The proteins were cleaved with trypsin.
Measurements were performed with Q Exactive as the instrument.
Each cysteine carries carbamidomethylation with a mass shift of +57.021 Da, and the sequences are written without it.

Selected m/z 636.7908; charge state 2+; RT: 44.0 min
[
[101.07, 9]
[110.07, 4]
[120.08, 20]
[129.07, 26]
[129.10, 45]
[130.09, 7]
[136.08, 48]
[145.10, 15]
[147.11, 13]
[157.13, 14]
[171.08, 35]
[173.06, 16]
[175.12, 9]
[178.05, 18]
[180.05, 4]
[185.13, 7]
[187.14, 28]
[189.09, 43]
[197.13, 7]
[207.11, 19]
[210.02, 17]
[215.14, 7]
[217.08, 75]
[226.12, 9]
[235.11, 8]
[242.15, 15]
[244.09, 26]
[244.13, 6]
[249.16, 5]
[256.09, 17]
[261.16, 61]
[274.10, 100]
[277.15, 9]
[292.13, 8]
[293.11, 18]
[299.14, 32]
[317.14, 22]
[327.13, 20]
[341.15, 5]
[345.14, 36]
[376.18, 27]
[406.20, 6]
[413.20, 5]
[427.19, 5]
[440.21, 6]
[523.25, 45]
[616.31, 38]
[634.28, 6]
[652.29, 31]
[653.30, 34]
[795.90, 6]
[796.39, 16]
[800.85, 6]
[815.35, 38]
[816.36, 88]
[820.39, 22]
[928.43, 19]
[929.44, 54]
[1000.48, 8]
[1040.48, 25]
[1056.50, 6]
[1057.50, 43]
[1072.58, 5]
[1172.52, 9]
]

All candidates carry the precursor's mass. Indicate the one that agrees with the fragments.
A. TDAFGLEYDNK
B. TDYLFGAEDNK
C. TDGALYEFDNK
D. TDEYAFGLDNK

C, that is, TDGALYEFDNK. Matched ions (b and y): 5 for A, 6 for B, 11 for C and 5 for D.

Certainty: 99%
Fragment ions: y1 147.11, y2 261.16, y3 376.18, y4 523.25, y5 652.29, y6 815.35, y7 928.43, y9 1056.50, b2 217.08, b3 274.10, b4 345.14, y1-H2O 129.10, y1-NH3 130.09, y2-NH3 244.13, y5-H2O 634.28, b3-H2O 256.09, b4-H2O 327.13, b5-H2O 440.21, a2 189.09, a4 317.14, int. GA-CO 101.07, int. GA 129.07, int. AL-CO 157.13, int. DG 173.06, int. AL 185.13, int. GAL 242.15, int. DGA 244.09, int. LY-CO 249.16, int. LY 277.15, int. YE 293.11, int. LYE 406.20, F immonium 120.08, Y immonium 136.08